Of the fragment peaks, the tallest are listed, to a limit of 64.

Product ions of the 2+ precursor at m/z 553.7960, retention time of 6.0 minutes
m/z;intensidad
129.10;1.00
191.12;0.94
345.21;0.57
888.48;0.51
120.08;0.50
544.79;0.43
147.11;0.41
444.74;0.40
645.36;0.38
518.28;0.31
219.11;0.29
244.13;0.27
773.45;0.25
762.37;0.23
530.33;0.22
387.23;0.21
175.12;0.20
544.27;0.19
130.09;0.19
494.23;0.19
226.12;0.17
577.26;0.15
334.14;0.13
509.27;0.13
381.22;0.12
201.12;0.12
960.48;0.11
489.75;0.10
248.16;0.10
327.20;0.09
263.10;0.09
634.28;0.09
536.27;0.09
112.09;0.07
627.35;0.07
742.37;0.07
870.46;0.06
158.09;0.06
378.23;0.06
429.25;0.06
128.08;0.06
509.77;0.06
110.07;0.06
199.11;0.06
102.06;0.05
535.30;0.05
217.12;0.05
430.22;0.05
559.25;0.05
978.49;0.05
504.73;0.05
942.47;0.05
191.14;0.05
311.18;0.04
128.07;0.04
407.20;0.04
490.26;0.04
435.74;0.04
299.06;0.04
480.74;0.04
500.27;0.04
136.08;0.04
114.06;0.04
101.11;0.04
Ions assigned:
147.11  y1 +K
248.16  y2 +T
345.21  y3 +P
530.33  y5 +GK
645.36  y6 +D
773.45  y7 +K
387.23  y7²⁺
888.48  y8 +D
444.74  y8²⁺
518.28  y9²⁺ +F
219.11  b2 +AF
334.14  b3 +D
577.26  b5 +KD
634.28  b6 +G
762.37  b7 +K
430.22  b8²⁺ +P
960.48  b9 +T
480.74  b9²⁺
129.10  y1-H2O
130.09  y1-NH3
327.20  y3-H2O
627.35  y6-H2O
378.23  y7-H2O²⁺
435.74  y8-H2O²⁺
509.27  y9-H2O²⁺
509.77  y9-NH3²⁺
559.25  b5-H2O
942.47  b9-H2O
191.12  a2
544.79  precursor-H2O²⁺
199.11  internal PT
244.13  internal DK
263.10  internal FD
429.25  internal KDGK
101.11  immonium K
120.08  immonium F
Rank 1: AFDKDGKPTK - secure
Molecular formula: C49H79N13O16
Monoisotopic mass: 1105.5768 Da
Mass error: +0.6 ppm
Intensity explained: 79%
Bond coverage: 9 of 9
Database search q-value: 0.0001
Organism: Marchantia polymorpha
Neutral mass: 1105.577 Da

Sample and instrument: Origin (species): Marchantia polymorpha. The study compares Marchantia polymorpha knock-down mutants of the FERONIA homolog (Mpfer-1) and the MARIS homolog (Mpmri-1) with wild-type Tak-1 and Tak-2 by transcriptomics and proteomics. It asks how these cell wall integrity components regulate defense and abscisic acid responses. Sample details: run type: fraction series; material: thallus with rhizoids; pooled conditions: Tak-1, Tak-2, Mpfer-1, Mpmri-1; extract: strong cation exchange fractionation; fraction: SCX fraction 7. For digestion, trypsin was used. Instrument: Q Exactive Plus (fragmentation by HCD).